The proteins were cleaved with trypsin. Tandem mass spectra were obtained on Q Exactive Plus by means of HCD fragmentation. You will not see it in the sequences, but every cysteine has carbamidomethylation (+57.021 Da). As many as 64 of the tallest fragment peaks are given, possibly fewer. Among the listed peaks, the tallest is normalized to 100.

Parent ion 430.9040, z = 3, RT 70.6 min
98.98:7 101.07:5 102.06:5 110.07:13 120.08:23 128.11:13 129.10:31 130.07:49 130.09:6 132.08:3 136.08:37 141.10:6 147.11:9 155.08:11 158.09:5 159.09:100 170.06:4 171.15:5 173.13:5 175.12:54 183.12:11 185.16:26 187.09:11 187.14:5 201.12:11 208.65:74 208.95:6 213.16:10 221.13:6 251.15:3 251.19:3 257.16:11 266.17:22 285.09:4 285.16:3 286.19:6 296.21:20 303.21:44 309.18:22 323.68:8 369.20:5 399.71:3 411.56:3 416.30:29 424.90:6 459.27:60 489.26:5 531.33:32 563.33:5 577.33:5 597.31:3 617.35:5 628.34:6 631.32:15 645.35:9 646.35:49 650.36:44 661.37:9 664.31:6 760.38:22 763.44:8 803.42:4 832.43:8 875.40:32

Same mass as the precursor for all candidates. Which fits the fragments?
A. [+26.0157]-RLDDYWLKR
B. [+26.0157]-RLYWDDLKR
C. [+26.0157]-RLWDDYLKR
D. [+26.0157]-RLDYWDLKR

The answer is B, [+26.0157]-RLYWDDLKR.

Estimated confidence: highly likely
Labelled peaks:
136.08 → imm. Y
158.09 → y1-17
159.09 → imm. W
175.12 → y1
183.12 → b1
208.65 → y3^2
266.17 → y4^2
286.19 → y2-17
296.21 → b2
303.21 → y2
323.68 → y5^2
416.30 → y3
424.90 → precursor-18^3
459.27 → b3
531.33 → y4
617.35 → a4
628.34 → y5-18
645.35 → b4
646.35 → y5
760.38 → b5
832.43 → y6
875.40 → b6